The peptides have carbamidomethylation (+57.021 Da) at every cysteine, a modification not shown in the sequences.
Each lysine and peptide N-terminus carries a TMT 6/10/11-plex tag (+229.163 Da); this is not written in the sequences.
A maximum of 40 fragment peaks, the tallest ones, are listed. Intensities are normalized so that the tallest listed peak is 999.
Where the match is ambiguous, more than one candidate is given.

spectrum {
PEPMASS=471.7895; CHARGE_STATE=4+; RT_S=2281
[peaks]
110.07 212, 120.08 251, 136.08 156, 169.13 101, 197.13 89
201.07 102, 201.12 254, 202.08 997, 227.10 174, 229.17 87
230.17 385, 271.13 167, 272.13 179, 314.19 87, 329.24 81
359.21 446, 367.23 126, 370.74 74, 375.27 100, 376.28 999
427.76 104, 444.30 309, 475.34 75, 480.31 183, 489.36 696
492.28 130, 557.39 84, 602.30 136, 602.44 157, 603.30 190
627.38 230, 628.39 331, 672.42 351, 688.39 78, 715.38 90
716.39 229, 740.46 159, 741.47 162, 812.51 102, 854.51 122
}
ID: HIFLNEEGILLK, 99%
Molecular formula: C83[13C]8H148N18[15N]2O22 | Theoretical neutral mass: 1883.1286 Da | Intensity explained: 44% | Backbone bonds with an ion: 9 of 11 | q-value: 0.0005 | Source protein: Ketoacyl-ACP synthase III (EU348_22060, A0A411DTK9) | Measured neutral mass: 1883.129 Da
Labelled peaks:
ion	m/z
imm(H)	110.07
imm(F)	120.08
cleaved tag	230.17
b3++	314.19
b1+	367.23
b4++	370.74
y1+	376.28
b5++	427.76
b2+	480.31
y2+	489.36
b6++	492.28
y3+	602.44
b3+	627.38
b4+	740.46
b5+	854.51

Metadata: The sample was obtained from Chryseobacterium sp. P567. The sample: strain: WX1; material: cells; time: 24 h; medium: doxycycline degradation medium. The enzyme used for digestion was trypsin. Instrument and fragmentation method: Orbitrap Exploris 480, HCD.